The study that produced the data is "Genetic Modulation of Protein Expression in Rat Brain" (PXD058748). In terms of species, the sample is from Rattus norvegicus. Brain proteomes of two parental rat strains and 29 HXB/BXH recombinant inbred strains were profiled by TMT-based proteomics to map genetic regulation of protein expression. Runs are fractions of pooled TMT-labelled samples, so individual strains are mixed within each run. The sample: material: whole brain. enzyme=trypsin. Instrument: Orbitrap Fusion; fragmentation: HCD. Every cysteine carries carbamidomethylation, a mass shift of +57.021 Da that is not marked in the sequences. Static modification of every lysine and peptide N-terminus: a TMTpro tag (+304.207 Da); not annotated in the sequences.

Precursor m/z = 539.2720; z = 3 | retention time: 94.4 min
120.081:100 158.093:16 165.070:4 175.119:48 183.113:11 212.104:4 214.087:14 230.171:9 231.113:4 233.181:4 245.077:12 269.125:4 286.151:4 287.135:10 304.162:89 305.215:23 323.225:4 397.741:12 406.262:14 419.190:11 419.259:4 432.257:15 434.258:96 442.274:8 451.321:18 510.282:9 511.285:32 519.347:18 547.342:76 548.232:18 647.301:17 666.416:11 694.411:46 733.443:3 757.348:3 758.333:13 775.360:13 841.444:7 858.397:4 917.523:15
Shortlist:
1. EIFM[Oxidation]QVEDER [99%]
PTMs: oxidation on M4 | Theoretical neutral mass: 1614.7884 Da | Error: +3.6 ppm | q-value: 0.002 | Residues the ladder does not order: none
Identified fragments:
120.081 100 F immonium
158.093 16 y1-NH3+
165.070 4 unknown
175.119 48 y1+
183.113 11 unknown
212.104 4 unknown
214.087 14 unknown
230.171 9 unknown
231.113 4 unknown
233.181 4 unknown
245.077 12 internal ED
269.125 4 unknown
286.151 4 y2-H2O+
287.135 10 y2-NH3+
304.162 89 y2+
305.215 23 tag ion
323.225 4 unknown
397.741 12 unknown
406.262 14 a1+
419.190 11 y3+
419.259 4 unknown
432.257 15 unknown
434.258 96 b1+
442.274 8 unknown
451.321 18 unknown
510.282 9 unknown
511.285 32 unknown
519.347 18 a2+
547.342 76 b2+
548.232 18 y4+
647.301 17 y5+
666.416 11 a3+
694.411 46 b3+
733.443 3 unknown
757.348 3 y6-H2O+
758.333 13 y6-NH3+
775.360 13 y6+
841.444 7 b4+
858.397 4 y7-CH4SO+
917.523 15 unknown